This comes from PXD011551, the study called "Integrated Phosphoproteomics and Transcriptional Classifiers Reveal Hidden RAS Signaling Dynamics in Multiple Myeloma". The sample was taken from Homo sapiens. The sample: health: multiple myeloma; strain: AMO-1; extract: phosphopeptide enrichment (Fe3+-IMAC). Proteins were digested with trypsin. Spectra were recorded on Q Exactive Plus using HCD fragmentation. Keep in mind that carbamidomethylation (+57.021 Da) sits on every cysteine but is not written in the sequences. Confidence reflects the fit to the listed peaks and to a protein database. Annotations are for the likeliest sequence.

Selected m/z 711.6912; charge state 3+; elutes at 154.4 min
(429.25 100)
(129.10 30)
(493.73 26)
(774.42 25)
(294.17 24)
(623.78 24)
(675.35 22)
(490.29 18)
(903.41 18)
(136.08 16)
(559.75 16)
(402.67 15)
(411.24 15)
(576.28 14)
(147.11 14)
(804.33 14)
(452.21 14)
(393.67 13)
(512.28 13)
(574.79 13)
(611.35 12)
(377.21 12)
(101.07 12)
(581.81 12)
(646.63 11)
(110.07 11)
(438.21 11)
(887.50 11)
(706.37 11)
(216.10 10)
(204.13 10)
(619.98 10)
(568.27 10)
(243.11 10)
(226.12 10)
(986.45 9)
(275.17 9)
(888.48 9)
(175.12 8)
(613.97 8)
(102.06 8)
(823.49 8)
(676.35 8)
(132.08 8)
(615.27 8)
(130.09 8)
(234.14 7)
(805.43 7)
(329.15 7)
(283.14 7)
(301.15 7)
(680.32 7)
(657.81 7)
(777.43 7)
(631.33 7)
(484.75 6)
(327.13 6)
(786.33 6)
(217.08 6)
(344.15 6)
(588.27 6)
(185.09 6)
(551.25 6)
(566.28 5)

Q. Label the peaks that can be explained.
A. y1 147.11 | y2 204.13 | y3 275.17 | y5 429.25 | y6 576.28 | y7 675.35 | y8 774.42 | y9 887.50 | y17 3+ 613.97 | b2 294.17 | b4 588.27 | b6 804.33 | b6 2+ 402.67 | b7 903.41 | b7 2+ 452.21 | b9 2+ 559.75 | b10 2+ 623.78 | b11 2+ 680.32 | y1-H2O 129.10 | y1-NH3 130.09 | y6-CH4SO 512.28 | y7-CH4SO 611.35 | b3-H3PO4 377.21 | b4-H3PO4 490.29 | b5-H2O 2+ 329.15 | b6-H3PO4 706.37 | b6-H2O 786.33 | b6-H2O 2+ 393.67 | b7-H3PO4 805.43 | b8-H2O 986.45 | b8-H2O 2+ 493.73 | b9-NH3 2+ 551.25 | b10-H3PO4 2+ 574.79 | b10-NH3 2+ 615.27 | b11-H3PO4 2+ 631.33 | TN internal 216.10 | SE internal 217.08 | PGA internal 226.12 | NQ internal 243.11 | PGAG internal 283.14 | TNQ internal 344.15 | immonium Q 101.07 | immonium E 102.06 | immonium H 110.07

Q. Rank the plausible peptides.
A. RHT[Phospho]LSEVTNQLVVM[Oxidation]PGAGK
Est. probability: 95%
Also possible: -